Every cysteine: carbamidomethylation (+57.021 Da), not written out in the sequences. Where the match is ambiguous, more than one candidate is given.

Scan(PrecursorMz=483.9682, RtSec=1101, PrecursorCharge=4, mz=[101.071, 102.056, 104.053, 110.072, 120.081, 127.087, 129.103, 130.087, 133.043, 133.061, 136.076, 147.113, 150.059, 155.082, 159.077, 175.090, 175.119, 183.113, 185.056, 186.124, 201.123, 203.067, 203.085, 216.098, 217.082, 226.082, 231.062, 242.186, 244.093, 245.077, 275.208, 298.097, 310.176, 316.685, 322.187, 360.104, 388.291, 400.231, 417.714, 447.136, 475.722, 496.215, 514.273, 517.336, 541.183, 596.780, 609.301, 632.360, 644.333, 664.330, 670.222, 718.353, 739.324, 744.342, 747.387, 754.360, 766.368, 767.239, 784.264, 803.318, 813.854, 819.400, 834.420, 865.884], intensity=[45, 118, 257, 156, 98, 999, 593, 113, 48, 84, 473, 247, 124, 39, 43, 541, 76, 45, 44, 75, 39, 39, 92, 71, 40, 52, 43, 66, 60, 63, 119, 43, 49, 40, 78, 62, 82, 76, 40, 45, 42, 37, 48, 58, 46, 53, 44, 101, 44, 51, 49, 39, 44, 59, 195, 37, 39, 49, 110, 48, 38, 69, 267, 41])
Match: AMNECHENLSDDELKK 99%
Modified residues: only the fixed ones
Elemental formula: C77H125N23O31S2
Calculated mass: 1931.8353 Da
Precursor error: +4.3 ppm
Backbone bonds with an ion: 10 of 15
Observed mass: 1931.844 Da
Peak assignments:
147.113	y1+
275.208	y2+
388.291	y3+
517.336	y4+
632.360	y5+
316.685	y5++
747.387	y6+
834.420	y7+
417.714	y7++
664.330	y11++
744.342	y12++
865.884	y14++
203.085	b2+
129.103	y1-H2O+
130.087	y1-NH3+
175.090	a2+
360.104	internal-DDE
447.136	internal-SDDE
541.183	internal-NECH
102.056	E immonium
104.053	M immonium
110.072	H immonium
133.043	C(cam) immonium

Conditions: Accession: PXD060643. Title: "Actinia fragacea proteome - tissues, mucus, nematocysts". Sample origin: Actinia fragacea. Recorded for this sample: extract: SDT buffer protein extract, trypsin digest. Proteolysis: trypsin. Note that the data were acquired on Q Exactive HF with HCD fragmentation.